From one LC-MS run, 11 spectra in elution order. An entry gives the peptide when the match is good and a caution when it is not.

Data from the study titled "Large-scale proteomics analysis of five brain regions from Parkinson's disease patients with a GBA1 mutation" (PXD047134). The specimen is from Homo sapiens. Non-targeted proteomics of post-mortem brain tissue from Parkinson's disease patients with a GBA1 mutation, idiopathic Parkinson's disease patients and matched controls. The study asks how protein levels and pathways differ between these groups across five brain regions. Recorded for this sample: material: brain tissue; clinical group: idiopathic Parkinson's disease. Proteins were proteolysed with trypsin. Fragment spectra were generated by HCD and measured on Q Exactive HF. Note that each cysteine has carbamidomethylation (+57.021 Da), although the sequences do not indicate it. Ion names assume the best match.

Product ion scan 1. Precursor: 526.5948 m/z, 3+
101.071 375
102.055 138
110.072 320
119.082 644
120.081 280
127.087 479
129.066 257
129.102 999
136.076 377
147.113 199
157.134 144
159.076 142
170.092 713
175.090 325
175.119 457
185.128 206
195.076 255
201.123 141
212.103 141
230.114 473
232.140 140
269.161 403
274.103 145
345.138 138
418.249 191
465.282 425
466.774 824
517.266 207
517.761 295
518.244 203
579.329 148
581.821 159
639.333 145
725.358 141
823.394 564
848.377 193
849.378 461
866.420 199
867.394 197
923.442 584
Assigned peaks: 175.119 y1, 418.249 y8++, 466.774 y9++, 581.821 y11++, 639.333 y12++, 725.358 y14++, 129.066 b2, 101.071 a2, 102.055 immonium E
Peptide call: GAGDDTEPPAAPARPR - fairly confident

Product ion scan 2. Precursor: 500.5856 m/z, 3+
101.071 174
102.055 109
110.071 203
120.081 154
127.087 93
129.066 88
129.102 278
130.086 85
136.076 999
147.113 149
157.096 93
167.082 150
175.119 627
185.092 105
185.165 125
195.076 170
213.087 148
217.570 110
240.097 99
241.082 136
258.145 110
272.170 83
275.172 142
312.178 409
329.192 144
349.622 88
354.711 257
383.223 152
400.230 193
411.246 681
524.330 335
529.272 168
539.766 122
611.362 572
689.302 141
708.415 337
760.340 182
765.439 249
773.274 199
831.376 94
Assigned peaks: 175.119 y1, 329.192 y3, 400.230 y4, 529.272 y5, 689.302 y6, 760.340 y7, 831.376 y8, 120.081 b2-H2O++, 101.071 a1, 102.055 immonium E
Peptide call: QKAPFPAACEAPGR - confident

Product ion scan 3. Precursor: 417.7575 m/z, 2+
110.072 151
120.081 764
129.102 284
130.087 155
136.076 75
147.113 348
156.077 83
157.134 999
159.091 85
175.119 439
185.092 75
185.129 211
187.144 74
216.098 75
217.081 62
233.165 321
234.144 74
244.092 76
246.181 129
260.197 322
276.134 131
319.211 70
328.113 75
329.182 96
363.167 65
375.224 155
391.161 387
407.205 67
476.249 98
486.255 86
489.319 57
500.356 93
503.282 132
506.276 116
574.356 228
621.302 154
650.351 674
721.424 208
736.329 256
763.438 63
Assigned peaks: 147.113 y1, 246.181 y2, 574.356 y5, 721.424 y6, 476.249 b4, 129.102 y1-H2O, 130.087 y1-NH3, 233.165 a2, 329.182 internal NTI, 363.167 internal FNT, 120.081 immonium F
Peptide call: LFNTIVK - confident

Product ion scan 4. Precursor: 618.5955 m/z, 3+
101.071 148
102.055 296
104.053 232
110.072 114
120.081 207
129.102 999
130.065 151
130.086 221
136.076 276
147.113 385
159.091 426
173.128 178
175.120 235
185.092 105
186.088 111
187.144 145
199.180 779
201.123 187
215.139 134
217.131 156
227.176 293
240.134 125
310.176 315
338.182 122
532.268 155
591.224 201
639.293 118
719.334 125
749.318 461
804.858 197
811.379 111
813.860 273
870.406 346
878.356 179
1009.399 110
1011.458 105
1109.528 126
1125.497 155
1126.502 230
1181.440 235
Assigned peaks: 175.120 y1, 338.182 y2, 532.268 y4, 749.318 y6, 878.356 y7, 1009.399 y8, 1181.440 y10, 591.224 y10++, 186.088 b2, 101.071 a1, 102.055 immonium E, 104.053 immonium M, 110.072 immonium H, 136.076 immonium Y, 159.091 immonium W
Peptide call: QGWTTVGDMEGCGHYR - confident

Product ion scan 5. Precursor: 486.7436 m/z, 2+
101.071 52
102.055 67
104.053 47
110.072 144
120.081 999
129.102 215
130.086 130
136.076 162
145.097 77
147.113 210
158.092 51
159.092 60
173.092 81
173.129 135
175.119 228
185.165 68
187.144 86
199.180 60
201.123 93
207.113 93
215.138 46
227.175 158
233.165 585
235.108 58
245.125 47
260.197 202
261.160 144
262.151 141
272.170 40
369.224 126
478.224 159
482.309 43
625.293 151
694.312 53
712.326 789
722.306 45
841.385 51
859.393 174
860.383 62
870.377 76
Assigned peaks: 175.119 y1, 262.151 y2, 478.224 y4, 625.293 y5, 712.326 y6, 859.393 y7, 261.160 b2, 158.092 y1-NH3, 245.125 y2-NH3, 694.312 y6-H2O, 841.385 y7-H2O, 233.165 a2, 207.113 internal FS-CO, 235.108 internal FS, 102.055 immonium E, 120.081 immonium F
Peptide call: LFSFSESR - confident

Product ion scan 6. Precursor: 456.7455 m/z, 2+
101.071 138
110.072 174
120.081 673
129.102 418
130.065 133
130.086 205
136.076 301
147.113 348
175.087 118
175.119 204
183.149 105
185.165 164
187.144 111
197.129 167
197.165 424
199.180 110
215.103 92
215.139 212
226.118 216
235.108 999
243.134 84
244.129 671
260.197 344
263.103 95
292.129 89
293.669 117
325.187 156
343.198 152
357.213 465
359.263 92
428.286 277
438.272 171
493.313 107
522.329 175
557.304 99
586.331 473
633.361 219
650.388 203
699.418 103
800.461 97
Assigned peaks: 147.113 y1, 260.197 y2, 359.263 y3, 522.329 y4, 650.388 y5, 263.103 b2, 129.102 y1-H2O, 130.086 y1-NH3, 633.361 y5-NH3, 235.108 a2, 101.071 immonium Q, 120.081 immonium F, 136.076 immonium Y
Peptide call: DFQYVLK - confident

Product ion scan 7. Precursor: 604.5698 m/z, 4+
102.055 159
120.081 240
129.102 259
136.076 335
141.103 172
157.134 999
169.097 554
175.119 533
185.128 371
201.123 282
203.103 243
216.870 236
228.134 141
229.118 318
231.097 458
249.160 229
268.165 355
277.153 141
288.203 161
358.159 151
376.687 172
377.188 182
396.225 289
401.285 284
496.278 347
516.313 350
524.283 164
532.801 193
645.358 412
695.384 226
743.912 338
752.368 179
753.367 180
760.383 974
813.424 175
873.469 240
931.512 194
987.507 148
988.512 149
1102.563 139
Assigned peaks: 175.119 y1, 532.801 y9++, 695.384 y12++, 743.912 y13++, 496.278 y13+++, 231.097 b2, 524.283 y9-NH3++, 203.103 a2, 268.165 internal GIP, 358.159 internal EVE, 102.055 immonium E
Peptide call: TEVEVEELPPIDHGIPITDRR - fairly confident

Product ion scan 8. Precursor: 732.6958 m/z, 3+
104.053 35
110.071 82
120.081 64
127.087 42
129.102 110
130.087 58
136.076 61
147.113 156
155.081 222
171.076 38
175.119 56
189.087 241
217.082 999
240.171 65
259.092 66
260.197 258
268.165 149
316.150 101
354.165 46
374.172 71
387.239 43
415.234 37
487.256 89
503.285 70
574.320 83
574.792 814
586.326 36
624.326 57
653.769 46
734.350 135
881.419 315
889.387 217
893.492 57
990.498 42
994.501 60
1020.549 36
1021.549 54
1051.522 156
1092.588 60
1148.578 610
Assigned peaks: 147.113 y1, 260.197 y2, 990.498 y17++, 217.082 b2, 653.769 b11++, 129.102 y1-H2O, 130.087 y1-NH3, 189.087 a2, 104.053 immonium M, 110.071 immonium H
Peptide call: TDMEHLSPEHEVILSSMIK - tentative
Apparently also in the isolation window: SEVPGIFCAGADLK, charge 2, m/z 732.36; its peaks: 316.150 b3, 503.285 y5, 574.320 y6, 734.350 y7, 881.419 y8, 994.501 y9, 1051.522 y10, 1148.578 y11

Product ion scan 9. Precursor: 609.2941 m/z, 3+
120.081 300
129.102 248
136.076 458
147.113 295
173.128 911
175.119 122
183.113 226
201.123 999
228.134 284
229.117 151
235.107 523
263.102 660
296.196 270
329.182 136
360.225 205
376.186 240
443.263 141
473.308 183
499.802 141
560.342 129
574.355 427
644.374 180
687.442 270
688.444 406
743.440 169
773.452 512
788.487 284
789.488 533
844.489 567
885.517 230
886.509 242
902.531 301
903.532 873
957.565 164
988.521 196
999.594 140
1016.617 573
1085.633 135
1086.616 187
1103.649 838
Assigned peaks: 147.113 y1, 329.182 y5++, 129.102 y1-H2O, 120.081 immonium F, 136.076 immonium Y
Peptide call: YSEEGVYNVQYSFIK - tentative
Apparently also in the isolation window: ISLNTLTLNVK, charge 2, m/z 608.37; its peaks: 201.123 b2, 360.225 y3, 473.308 y4, 574.355 y5, 687.442 y6, 788.487 y7, 902.531 y8

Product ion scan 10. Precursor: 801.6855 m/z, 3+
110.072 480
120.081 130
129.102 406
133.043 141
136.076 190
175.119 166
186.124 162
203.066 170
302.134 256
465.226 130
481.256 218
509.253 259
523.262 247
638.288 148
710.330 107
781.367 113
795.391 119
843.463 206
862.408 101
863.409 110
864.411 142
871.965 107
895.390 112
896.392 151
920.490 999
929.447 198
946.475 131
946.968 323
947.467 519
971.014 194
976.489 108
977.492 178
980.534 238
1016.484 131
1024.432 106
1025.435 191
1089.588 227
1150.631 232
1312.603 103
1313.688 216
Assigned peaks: 175.119 y1, 929.447 y8, 465.226 y8++, 1016.484 y9, 133.043 immonium C(cam), 136.076 immonium Y
Peptide call: QADSCPYGTMYLSPPADTSWR - tentative

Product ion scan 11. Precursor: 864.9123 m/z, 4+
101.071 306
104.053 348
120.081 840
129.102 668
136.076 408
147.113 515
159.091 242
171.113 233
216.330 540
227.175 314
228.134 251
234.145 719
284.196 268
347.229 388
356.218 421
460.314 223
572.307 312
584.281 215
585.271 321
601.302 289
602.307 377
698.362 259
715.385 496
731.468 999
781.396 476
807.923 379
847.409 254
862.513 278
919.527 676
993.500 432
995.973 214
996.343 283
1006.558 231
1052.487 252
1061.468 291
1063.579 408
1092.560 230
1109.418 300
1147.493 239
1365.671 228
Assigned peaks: 147.113 y1, 234.145 y2, 347.229 y3, 460.314 y4, 731.468 y7, 862.513 y8, 919.527 y9, 1006.558 y10, 1063.579 y11, 996.343 b8, 1109.418 b9, 129.102 y1-H2O, 171.113 internal LG, 227.175 internal LL, 228.134 internal LGG, 101.071 immonium Q, 104.053 immonium M, 120.081 immonium F
Peptide call: KESESCDCLQGFQLTHSLGGGTGSGMGTLLISK at M+1 - fairly confident